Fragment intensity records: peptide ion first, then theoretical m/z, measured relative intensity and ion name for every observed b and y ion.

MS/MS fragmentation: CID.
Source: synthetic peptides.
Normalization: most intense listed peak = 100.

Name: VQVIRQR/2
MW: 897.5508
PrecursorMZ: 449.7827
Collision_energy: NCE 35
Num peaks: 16
175.119 100 y1
228.134 61 b2
286.685 7 y4++
298.698 2 b5++
303.178 27 y2
327.203 23 b3
336.219 22 y5++
362.727 6 b6++
400.248 28 y6++
440.287 48 b4
459.279 11 y3
572.363 32 y4
596.388 22 b5
671.431 17 y5
724.446 36 b6
799.490 2 y6

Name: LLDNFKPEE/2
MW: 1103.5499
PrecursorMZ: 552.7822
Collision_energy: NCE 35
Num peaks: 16
227.175 26 b2
342.202 9 b3
374.156 26 y3
439.698 4 y7++
456.245 10 b4
479.256 4 b8++
496.240 10 y8++
502.251 24 y4
603.314 13 b5
649.319 14 y5
731.409 12 b6
763.362 16 y6
828.461 1 b7
878.389 100 y7
957.504 14 b8
991.473 5 y8

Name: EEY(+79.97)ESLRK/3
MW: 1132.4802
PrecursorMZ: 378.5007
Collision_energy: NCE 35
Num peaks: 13
147.113 2 y1
208.653 4 y3++
252.169 100 y4++
259.092 1 b2
303.214 3 y2
316.690 11 y5++
416.298 2 y3
438.205 98 y6++
494.195 8 b7++
502.726 5 y7++
503.330 2 y4
631.165 1 b4
632.373 1 y5

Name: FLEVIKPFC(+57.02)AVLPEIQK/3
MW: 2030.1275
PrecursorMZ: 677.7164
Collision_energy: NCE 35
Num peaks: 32
261.160 7 b2
307.679 1 y5++
364.221 3 y6++
388.255 1 y3
390.202 6 b3
449.274 1 y8++
487.789 1 b8++
489.271 11 b4
517.298 2 y4
529.289 2 y9++
567.804 4 b9++
602.355 19 b5
603.323 16 b10++
614.351 52 y5
651.350 6 y11++
652.857 21 b11++
709.399 18 b12++
715.397 7 y12++
727.435 23 y6
730.450 3 b6
757.926 1 b13++
771.939 32 y13++
821.473 29 y14++
822.447 4 b14++
826.503 10 y7
827.503 4 b7
878.989 4 b15++
885.995 100 y15++
897.540 6 y8
943.018 4 b16++
1205.639 4 b10
1304.707 3 b11

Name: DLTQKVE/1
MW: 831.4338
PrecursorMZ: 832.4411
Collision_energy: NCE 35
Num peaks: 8
330.166 5 b3
375.224 9 y3
458.225 11 b4
503.282 3 y4
586.320 22 b5
604.330 9 y5
685.388 100 b6
717.414 14 y6

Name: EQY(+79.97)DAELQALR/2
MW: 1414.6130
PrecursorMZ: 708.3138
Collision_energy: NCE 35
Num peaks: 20
258.108 2 b2
288.203 20 y2
359.240 82 y3
458.248 1 y8++
487.299 96 y4
501.138 5 b3
579.763 5 y9++
600.383 100 y5
616.165 2 b4
643.792 5 y10++
687.202 6 b5
729.425 48 y6
800.462 19 y7
816.245 5 b6
915.489 15 y8
929.329 5 b7
1057.387 6 b8
1128.425 3 b9
1158.519 12 y9
1241.509 6 b10

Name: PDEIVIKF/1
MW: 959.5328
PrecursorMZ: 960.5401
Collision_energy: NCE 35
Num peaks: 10
294.181 2 y2
342.130 31 b3
407.265 9 y3
455.214 46 b4
506.334 6 y4
554.282 100 b5
619.418 7 y5
667.366 86 b6
748.460 25 y6
795.461 32 b7

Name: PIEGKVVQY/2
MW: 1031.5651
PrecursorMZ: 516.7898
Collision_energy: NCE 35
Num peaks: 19
182.081 8 y1
211.144 30 b2
310.140 10 y2
318.689 2 y5++
340.187 14 b3
362.224 2 b7++
397.208 2 b4
409.208 4 y3
426.253 44 b8++
468.263 2 y8++
508.277 28 y4
525.303 5 b5
624.372 9 b6
636.372 11 y5
693.393 27 y6
723.440 26 b7
822.436 100 y7
851.499 19 b8
935.520 10 y8

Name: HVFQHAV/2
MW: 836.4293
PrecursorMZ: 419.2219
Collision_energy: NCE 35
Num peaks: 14
189.123 4 y2
237.135 14 b2
301.158 2 y5++
325.164 72 b5++
326.182 7 y3
350.692 4 y6++
360.682 100 b6++
384.203 5 b3
454.241 2 y4
512.262 8 b4
601.309 24 y5
649.320 10 b5
700.378 9 y6
720.358 1 b6